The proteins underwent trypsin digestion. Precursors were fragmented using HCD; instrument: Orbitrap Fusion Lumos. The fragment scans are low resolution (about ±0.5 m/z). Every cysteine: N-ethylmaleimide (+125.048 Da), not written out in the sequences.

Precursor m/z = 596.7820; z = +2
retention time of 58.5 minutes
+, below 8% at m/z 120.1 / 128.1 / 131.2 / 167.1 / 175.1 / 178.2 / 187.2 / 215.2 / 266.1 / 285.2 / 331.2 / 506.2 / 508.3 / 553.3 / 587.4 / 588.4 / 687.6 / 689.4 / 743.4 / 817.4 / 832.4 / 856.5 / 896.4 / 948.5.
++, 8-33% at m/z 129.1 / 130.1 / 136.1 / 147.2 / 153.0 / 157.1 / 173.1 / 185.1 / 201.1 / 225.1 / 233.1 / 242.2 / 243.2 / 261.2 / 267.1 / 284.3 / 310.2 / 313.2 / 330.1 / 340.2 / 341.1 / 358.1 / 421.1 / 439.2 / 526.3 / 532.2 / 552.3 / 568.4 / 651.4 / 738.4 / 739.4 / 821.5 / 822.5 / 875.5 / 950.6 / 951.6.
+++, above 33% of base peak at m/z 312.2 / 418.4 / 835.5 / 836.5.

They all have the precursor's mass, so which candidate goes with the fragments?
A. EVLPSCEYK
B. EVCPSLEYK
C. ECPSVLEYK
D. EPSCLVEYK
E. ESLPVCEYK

ECPSVLEYK, labeled C.

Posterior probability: 0.99
Marked peaks: 147.2 y1 | 310.2 y2 | 439.2 y3 | 552.3 y4 | 651.4 y5 | 738.4 y6 | 835.5 y7 | 418.4 y7^2 | 358.1 b2 | 129.1 y1-H2O | 817.4 y7-H2O | 340.2 b2-H2O | 330.1 a2 | 136.1 imm(Y) | 553.3 y4 iso1 | 739.4 y6 iso1 | 836.5 y7 iso1